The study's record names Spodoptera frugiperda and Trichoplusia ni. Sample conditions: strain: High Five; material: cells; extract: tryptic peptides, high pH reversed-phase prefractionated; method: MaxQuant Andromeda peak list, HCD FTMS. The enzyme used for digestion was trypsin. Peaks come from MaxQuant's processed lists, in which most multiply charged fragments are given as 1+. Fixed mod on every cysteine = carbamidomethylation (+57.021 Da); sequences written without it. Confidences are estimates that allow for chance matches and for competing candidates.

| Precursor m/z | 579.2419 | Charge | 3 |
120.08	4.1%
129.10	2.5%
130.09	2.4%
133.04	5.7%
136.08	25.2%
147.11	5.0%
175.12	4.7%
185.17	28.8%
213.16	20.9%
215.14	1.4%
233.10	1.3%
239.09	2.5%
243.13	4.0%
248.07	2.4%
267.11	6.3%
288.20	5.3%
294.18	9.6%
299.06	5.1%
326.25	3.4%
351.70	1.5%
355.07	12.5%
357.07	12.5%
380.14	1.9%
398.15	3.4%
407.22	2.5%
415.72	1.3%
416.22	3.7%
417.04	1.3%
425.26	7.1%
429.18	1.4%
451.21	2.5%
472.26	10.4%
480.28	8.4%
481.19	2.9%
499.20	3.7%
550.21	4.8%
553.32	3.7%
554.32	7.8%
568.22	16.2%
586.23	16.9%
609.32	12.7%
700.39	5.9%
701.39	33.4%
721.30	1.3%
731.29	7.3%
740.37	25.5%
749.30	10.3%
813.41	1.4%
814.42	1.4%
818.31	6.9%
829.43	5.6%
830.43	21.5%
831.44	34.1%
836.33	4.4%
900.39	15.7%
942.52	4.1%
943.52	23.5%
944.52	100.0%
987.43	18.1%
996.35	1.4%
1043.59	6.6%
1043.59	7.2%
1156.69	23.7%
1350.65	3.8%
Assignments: 740.37 = y6, 136.08 = immonium Y, 987.43 = y8, 586.23 = b5, 568.22 = b5-H2O, 900.39 = y7, 609.32 = y5, 749.30 = b6, 294.18 = y2, 480.28 = y4, 731.29 = b6-H2O, 818.31 = b7-H2O, 267.11 = b2, 133.04 = immonium C(cam), 147.11 = y1, 836.33 = b7, 120.08 = immonium F, 499.20 = b4, 398.15 = b3, 481.19 = b4-H2O, 129.10 = y1-H2O, 130.09 = y1-NH3, 380.14 = b3-H2O, 721.30 = a6
What it could be:
#1 HEMTSYSCMESVFK | 99%
Mods: only the fixed ones
Elemental formula: C73H110N18O25S3
Theoretical neutral mass: 1734.7052 Da
Precursor error: -0.7 ppm
Backbone bonds with an ion: 11 of 13
Precursor neutral mass: 1734.704 Da
Order taken from the database: H1-E2, S11-V12